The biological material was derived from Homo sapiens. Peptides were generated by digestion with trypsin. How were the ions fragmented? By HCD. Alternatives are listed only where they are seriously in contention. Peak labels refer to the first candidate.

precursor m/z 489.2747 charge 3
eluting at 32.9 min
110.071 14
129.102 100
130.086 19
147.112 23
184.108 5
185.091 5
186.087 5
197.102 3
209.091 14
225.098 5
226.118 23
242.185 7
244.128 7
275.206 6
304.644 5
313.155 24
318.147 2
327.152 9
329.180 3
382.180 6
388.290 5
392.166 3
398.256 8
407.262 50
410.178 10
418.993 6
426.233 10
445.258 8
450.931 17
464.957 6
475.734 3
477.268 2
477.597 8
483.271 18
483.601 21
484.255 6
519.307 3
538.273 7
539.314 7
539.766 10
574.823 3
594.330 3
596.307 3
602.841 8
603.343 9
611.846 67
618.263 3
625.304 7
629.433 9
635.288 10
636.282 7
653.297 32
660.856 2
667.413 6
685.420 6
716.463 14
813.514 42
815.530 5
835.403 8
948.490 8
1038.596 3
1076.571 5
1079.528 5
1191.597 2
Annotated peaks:
- imm. H, 110.07
- y1-H2O, 129.10
- y1-NH3, 130.09
- y1, 147.11
- PS internal, 185.09
- GQ internal, 186.09
- SH-CO internal, 197.10
- SH internal, 225.10
- b2-H2O, 226.12
- LK internal, 242.19
- b2, 244.13
- y2, 275.21
- b6-H2O++, 318.15
- b6++, 327.15
- SLQ internal, 329.18
- y3, 388.29
- y7-H2O++, 398.26
- y7++, 407.26
- GQSH internal, 410.18
- PSLQ internal, 426.23
- y12+++, 450.93
- b9++, 475.73
- prec-H2O+++, 483.27
- prec-NH3+++, 483.60
- y9++, 519.31
- PSLQL internal, 539.31
- b10++, 539.77
- y10-NH3++, 574.82
- b11++, 596.31
- y11-H2O++, 602.84
- y11-H2O++ 13C, 603.34
- y11++, 611.85
- a6, 625.30
- y5, 629.43
- b6-H2O, 635.29
- b6, 653.30
- PSLQLK internal, 667.41
- y6, 716.46
- y7, 813.51
- b11, 1191.60
Ranked matches:
  DKGQSHPSLQLKK (prob. 99%)
PTMs: none
Monoisotopic mass: 1464.8049 Da
Mass error: -1.8 ppm
Explained intensity: 80%
Backbone bonds with an ion: 10 of 12
Neutral mass: 1464.802 Da
Order taken from the database: G3-Q4, S5-H6